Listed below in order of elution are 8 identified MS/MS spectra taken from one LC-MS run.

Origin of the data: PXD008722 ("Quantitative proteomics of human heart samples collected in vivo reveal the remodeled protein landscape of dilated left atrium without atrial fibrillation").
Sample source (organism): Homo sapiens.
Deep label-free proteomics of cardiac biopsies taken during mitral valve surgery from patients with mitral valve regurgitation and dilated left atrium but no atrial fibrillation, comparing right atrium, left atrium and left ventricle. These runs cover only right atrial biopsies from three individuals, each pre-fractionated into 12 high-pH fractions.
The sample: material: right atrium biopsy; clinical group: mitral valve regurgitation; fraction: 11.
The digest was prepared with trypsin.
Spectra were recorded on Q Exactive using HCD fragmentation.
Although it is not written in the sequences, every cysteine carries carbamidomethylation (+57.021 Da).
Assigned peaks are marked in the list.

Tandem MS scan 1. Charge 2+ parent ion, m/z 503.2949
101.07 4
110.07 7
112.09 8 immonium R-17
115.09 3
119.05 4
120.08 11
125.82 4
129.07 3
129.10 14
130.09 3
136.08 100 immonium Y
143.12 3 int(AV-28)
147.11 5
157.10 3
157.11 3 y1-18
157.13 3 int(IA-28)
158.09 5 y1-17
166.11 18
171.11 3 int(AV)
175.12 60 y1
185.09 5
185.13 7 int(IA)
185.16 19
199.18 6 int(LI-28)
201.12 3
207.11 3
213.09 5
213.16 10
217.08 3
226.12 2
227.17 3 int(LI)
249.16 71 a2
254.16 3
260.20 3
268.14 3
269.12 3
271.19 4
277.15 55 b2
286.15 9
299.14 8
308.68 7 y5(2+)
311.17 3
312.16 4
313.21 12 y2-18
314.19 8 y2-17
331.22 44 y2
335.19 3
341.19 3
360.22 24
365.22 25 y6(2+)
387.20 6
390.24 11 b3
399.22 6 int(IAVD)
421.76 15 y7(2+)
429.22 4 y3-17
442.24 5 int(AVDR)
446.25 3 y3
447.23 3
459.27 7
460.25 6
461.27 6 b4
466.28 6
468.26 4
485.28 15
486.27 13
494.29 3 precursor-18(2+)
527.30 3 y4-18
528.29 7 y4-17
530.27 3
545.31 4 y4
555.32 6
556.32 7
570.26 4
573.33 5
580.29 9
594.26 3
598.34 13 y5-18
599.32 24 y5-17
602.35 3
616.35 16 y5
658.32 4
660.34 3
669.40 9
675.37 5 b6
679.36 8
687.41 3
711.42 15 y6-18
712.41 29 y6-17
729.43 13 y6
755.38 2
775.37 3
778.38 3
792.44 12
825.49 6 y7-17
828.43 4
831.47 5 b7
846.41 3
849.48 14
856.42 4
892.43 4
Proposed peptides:
* YLIAVDRR, secure, 99%
Formula: C45H76N14O12; Cleavages seen: 7 of 7; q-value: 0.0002; Order not shown by the fragments: none

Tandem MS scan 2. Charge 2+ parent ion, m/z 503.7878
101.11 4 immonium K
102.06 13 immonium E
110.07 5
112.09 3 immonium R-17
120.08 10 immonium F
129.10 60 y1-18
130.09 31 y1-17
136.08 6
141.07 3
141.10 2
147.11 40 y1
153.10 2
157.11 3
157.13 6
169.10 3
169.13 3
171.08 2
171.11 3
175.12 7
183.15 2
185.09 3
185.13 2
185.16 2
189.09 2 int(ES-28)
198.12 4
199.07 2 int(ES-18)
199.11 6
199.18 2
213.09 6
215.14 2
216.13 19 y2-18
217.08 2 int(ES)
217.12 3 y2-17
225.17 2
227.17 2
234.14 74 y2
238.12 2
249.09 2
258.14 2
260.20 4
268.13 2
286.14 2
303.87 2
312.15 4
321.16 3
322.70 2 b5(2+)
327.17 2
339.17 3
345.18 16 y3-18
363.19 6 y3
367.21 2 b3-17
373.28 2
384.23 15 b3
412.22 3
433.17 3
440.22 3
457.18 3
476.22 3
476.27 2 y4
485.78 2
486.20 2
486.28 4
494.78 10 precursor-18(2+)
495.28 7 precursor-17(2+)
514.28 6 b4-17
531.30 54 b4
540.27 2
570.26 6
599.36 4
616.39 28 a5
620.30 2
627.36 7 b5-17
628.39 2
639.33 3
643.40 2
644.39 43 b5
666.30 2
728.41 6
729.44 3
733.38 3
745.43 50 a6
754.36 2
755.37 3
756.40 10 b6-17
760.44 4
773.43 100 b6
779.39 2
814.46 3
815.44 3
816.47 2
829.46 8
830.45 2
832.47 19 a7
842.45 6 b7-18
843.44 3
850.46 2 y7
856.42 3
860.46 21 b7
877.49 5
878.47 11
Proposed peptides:
* RLNFLESK, secure, 99%
Formula: C45H75N13O13; Cleavages seen: 6 of 7; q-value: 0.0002; Order not shown by the fragments: L2-N3

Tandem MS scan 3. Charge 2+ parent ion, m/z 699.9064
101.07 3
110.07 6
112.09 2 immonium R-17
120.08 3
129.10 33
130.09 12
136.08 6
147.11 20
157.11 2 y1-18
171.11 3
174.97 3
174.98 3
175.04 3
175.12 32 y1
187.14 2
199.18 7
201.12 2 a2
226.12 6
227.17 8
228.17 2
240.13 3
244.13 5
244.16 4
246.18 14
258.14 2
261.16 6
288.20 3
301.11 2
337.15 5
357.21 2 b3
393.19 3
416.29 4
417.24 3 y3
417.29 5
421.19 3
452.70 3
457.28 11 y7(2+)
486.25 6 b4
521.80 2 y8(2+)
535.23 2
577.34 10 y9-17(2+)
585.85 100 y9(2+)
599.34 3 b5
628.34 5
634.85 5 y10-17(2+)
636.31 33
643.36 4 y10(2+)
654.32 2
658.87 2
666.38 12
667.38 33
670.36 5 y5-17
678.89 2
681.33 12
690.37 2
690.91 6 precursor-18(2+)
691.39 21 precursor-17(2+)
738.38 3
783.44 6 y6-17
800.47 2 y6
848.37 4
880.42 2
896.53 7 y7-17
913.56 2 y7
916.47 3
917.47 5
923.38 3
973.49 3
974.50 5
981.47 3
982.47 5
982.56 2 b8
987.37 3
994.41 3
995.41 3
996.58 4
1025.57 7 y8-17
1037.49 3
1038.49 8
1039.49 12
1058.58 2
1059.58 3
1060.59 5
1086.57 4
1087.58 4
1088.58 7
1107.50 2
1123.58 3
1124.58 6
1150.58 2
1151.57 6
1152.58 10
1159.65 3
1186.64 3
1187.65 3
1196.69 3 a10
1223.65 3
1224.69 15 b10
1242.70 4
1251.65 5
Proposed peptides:
* IDKELINRIER, secure, 99%
Formula: C60H107N19O19; Cleavages seen: 7 of 10; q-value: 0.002; Order not shown by the fragments: I6-R8, I9-E10

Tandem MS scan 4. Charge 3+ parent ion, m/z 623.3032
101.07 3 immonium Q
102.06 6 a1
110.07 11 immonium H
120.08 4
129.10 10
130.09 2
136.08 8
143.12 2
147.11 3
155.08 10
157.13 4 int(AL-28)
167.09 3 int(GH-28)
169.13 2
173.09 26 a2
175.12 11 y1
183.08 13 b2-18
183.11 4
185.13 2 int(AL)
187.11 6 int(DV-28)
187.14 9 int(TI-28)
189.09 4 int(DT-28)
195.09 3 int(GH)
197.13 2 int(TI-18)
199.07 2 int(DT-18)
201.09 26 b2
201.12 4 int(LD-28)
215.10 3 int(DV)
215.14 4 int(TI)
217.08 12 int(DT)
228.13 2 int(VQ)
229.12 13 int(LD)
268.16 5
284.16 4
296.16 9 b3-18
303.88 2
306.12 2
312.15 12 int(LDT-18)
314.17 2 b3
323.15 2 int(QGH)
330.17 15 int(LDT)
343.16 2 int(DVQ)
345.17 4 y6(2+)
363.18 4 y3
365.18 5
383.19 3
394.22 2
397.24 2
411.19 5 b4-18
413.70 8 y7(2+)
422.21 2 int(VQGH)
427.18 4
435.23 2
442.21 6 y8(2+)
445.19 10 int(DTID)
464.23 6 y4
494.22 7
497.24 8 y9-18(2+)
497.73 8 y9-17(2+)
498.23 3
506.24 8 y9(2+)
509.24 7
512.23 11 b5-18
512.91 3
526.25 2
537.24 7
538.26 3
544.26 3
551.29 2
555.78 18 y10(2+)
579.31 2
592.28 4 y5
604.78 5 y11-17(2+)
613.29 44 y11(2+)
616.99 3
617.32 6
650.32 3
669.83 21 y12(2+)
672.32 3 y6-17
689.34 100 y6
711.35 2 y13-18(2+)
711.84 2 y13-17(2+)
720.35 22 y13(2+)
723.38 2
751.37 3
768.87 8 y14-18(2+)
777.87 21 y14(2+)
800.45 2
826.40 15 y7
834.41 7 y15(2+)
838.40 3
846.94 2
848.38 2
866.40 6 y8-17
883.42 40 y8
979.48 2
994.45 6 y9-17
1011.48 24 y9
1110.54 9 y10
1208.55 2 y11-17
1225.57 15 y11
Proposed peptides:
* EALDTIDVQGHPQTGMR, secure, 99%
Formula: C77H126N24O28S; Cleavages seen: 14 of 16; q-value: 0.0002; Order not shown by the fragments: E1-A2, G15-M16

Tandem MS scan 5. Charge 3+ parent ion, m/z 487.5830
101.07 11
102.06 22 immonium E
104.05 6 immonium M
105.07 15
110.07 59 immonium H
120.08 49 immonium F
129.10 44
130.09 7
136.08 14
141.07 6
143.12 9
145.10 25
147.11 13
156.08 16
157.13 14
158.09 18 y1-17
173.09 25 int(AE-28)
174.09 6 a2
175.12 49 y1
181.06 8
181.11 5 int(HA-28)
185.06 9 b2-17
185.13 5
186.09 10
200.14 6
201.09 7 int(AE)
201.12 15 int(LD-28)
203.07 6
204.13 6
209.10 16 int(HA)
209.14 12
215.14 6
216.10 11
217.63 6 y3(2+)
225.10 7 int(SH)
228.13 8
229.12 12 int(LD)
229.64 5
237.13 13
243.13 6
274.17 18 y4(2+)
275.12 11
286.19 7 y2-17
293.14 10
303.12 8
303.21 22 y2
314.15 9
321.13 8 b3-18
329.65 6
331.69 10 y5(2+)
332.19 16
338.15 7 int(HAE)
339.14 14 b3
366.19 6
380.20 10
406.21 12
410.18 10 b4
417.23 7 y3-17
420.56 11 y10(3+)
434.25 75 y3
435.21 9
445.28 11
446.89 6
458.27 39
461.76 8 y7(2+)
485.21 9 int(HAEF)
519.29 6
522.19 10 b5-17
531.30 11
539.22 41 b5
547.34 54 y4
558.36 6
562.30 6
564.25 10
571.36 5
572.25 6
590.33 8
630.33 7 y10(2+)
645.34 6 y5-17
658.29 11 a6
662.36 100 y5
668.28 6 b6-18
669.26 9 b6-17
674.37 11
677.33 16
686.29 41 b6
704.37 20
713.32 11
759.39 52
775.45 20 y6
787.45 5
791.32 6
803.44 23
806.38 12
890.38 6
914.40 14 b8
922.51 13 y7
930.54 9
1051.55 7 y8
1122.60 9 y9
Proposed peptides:
* NSHAEFLDIMKR, secure, 99%
Formula: C63H101N19O19S; Cleavages seen: 10 of 11; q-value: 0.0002; Order not shown by the fragments: N1-S2

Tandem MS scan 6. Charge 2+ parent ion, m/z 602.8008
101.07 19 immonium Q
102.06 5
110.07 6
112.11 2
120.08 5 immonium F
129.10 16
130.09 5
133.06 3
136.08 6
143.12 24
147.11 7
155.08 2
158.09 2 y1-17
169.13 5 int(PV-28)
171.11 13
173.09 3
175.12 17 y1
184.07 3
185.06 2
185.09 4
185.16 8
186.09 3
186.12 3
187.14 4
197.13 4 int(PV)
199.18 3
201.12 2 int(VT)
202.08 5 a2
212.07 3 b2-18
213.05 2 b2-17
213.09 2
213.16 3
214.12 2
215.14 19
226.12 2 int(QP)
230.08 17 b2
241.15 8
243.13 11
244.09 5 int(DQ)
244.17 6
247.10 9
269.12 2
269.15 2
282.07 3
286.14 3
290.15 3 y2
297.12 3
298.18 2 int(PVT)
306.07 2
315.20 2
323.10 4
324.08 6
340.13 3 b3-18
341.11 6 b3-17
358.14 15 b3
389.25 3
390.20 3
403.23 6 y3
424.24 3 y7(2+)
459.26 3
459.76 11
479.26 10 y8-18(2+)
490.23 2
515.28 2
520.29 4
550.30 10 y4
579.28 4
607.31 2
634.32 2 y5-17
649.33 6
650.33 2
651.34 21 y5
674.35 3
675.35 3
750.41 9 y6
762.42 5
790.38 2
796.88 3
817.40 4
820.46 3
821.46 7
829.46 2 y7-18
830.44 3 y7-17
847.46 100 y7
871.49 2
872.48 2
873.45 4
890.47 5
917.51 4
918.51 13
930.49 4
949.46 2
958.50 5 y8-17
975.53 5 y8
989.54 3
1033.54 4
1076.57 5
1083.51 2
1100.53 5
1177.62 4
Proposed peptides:
* NDQPVTFLDR, secure, 99%
Formula: C52H81N15O18; Cleavages seen: 8 of 9; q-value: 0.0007; Order not shown by the fragments: N1-D2

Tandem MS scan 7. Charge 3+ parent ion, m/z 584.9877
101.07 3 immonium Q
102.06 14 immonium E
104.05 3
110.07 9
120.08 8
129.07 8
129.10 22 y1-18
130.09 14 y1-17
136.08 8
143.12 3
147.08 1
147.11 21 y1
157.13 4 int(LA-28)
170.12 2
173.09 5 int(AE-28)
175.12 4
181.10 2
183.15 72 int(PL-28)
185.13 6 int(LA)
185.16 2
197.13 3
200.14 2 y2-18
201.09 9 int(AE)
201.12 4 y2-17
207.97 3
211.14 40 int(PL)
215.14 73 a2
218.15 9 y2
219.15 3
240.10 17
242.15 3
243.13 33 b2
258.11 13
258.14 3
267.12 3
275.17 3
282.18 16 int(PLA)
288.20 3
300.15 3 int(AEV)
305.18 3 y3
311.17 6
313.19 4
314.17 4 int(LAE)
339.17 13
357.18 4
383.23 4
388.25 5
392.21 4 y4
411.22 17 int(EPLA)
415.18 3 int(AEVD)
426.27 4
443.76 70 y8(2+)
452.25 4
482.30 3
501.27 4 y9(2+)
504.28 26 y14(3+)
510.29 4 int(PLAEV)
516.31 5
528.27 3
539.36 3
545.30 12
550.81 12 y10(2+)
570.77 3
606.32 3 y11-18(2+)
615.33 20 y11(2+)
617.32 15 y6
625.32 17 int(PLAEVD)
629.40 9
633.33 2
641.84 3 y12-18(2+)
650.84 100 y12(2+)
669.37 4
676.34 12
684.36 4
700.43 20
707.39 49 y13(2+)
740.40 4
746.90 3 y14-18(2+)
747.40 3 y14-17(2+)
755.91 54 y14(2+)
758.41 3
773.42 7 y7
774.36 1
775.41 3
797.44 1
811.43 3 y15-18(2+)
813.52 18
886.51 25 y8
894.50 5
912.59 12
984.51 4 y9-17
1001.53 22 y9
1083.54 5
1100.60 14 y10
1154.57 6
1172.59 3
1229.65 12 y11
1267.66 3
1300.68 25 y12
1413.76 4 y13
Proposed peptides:
* LEPLAEVDLRPQSSAK, secure, 99%
Formula: C76H129N21O26; Cleavages seen: 13 of 15; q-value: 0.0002; Order not shown by the fragments: L1-E2, P11-Q12

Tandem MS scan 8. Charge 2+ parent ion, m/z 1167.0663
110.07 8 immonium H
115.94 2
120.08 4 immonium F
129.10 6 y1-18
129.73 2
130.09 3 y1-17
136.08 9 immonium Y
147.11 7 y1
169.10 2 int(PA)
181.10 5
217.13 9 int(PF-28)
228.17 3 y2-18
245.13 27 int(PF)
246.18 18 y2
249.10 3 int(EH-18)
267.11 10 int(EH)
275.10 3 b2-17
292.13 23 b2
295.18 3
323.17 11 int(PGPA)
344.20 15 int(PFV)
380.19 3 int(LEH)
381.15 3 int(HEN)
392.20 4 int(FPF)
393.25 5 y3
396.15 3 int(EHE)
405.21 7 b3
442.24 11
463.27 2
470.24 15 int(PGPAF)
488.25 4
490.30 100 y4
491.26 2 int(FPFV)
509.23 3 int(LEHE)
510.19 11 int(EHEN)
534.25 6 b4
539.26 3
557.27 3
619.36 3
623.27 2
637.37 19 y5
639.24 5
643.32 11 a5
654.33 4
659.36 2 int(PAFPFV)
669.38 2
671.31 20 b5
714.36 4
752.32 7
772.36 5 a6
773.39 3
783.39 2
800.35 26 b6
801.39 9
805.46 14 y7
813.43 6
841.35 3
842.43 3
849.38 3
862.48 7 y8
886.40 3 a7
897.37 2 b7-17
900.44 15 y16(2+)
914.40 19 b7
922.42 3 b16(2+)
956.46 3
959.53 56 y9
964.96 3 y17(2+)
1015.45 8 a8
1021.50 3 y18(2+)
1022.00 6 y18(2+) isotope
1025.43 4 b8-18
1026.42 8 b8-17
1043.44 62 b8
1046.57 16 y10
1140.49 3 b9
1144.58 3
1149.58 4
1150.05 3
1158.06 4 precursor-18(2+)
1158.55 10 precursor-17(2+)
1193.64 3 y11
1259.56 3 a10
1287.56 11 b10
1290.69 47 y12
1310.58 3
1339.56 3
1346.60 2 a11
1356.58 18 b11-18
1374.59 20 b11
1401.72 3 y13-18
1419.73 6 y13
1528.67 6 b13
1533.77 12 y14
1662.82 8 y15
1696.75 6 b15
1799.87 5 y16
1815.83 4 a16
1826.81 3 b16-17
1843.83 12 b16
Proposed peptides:
* YQLEHENEPFSPGPAFPFVK, secure, 99%
Formula: C111H153N25O31; Cleavages seen: 17 of 19; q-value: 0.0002; Order not shown by the fragments: Y1-Q2, P14-A15